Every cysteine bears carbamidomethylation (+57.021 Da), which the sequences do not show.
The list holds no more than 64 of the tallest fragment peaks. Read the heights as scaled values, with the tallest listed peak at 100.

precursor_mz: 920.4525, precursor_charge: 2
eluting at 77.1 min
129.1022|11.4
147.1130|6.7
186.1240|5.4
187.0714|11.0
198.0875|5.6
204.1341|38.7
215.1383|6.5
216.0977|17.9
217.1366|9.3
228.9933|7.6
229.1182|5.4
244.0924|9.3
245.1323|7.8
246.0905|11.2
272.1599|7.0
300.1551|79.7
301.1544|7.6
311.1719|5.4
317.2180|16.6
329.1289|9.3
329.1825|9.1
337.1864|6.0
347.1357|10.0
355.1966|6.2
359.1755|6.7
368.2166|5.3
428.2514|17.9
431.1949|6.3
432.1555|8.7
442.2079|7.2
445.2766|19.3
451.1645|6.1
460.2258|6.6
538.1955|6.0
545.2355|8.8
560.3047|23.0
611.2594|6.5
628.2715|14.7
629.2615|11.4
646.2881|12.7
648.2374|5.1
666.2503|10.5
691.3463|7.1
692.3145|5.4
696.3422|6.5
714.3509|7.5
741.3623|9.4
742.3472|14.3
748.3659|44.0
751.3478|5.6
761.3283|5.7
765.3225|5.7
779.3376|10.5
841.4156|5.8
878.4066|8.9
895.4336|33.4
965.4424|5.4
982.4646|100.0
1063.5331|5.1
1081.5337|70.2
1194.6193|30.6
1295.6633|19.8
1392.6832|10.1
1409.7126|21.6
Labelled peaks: y1 +K = 147.1130; y2 +G = 204.1341; y3 +I = 317.2180; y4 +Q = 445.2766; y5 +D = 560.3047; y6 +M = 691.3463; y7 +G = 748.3659; y8 +F = 895.4336; y9 +S = 982.4646; y10 +V = 1081.5337; y11 +L = 1194.6193; y12 +T = 1295.6633; y13 +N = 1409.7126; b2 +AD = 187.0714; b3 +L = 300.1551; b4 +M = 431.1949; b5 +N = 545.2355; b6 +T = 646.2881; y1-H2O = 129.1022; y2-H2O = 186.1240; y4-NH3 = 428.2514; y8-NH3 = 878.4066; y9-NH3 = 965.4424; y10-H2O = 1063.5331; y13-NH3 = 1392.6832; b6-H2O = 628.2715; b6-NH3 = 629.2615; b7-H2O = 741.3623; b7-NH3 = 742.3472; b8-NH3 = 841.4156; a3 = 272.1599; internal NT-H2O = 198.0875; internal TL = 215.1383; internal NT = 216.0977; internal LM-CO = 217.1366; internal DL = 229.1182; internal DQ = 244.0924; internal LM = 245.1323; internal MN = 246.0905; internal NTL-H2O = 311.1719; internal MNT-H2O = 329.1289; internal NTL = 329.1825; internal MNT = 347.1357; internal LMN = 359.1755; internal GMDQ = 432.1555; internal FGMD = 451.1645; internal LMNT = 460.2258
Potential peptides:
1) ADLMNTLVSFGMDQIGK - very strong
Chemical formula: C79H130N20O26S2 | Precursor mass error: -0.1 ppm | Backbone bonds with an ion: 15 of 16 | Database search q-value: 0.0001 | Measured neutral mass: 1838.890 Da | Order not fixed by the main ion series: A1-D2

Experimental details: Sample conditions: organism: Metallosphaera javensis; material: whole cells; treatment: none (host monoculture). Digestion protease: trypsin. Recorded with HCD fragmentation (instrument: Orbitrap Exploris 480).